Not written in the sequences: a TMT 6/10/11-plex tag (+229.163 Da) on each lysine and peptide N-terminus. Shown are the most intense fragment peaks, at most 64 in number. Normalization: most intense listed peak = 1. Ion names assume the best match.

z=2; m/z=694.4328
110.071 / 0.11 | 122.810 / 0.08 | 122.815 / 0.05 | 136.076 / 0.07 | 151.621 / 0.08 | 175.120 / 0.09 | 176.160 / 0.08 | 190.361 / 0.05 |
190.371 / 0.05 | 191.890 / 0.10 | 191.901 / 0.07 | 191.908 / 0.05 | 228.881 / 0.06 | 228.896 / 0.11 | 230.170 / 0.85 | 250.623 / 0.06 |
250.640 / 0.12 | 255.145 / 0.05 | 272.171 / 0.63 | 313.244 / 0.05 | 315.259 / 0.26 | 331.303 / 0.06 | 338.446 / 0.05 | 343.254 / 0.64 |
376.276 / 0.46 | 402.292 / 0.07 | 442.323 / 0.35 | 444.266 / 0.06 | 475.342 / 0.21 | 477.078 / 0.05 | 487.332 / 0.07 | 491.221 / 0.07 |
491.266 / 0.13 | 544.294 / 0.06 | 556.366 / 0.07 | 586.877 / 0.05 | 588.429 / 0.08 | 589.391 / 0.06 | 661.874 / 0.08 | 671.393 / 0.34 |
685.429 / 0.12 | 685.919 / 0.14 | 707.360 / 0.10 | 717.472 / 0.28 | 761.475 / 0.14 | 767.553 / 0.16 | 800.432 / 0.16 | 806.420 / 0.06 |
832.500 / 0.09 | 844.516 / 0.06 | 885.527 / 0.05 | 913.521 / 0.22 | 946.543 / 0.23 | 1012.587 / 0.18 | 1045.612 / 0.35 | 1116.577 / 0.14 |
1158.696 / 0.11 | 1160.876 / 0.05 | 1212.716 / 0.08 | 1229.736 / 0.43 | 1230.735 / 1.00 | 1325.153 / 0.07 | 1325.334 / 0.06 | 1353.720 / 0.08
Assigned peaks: y1 (376.276), y2 (475.342), y3 (588.429), y4 (717.472), y5 (832.500), y6 (946.543), y7 (1045.612), b1 (343.254), b2 (442.323), b3 (556.366), b4 (671.393), b5 (800.432), b6 (913.521), b7 (1012.587), a1 (315.259), a6 (885.527), prec-H2O²⁺ (685.429), prec-NH3²⁺ (685.919), whole tag (230.170)
First choice: IVNDELVK - 99%
Chemical formula: C57[13C]8H112N12[15N]2O18 | Monoisotopic mass: 1386.8488 Da | Intensity explained: 49% | Bond coverage: 7 of 7 | Observed mass: 1386.851 Da

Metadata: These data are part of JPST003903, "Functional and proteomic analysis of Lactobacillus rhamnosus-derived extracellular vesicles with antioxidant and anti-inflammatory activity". Species sampled: Lacticaseibacillus rhamnosus. Experimental condition: strain: BS-Pro-8 (KCTC 15876BP); material: bacterial vesicles (extracellular vesicles and cell-derived vesicles, pooled); method: TMT 6-plex, nano-LC C18, Orbitrap Exploris 480; tmt channels: extracellular vesicles and cell-derived vesicles. Proteins were proteolysed with trypsin. The fragments were produced by HCD.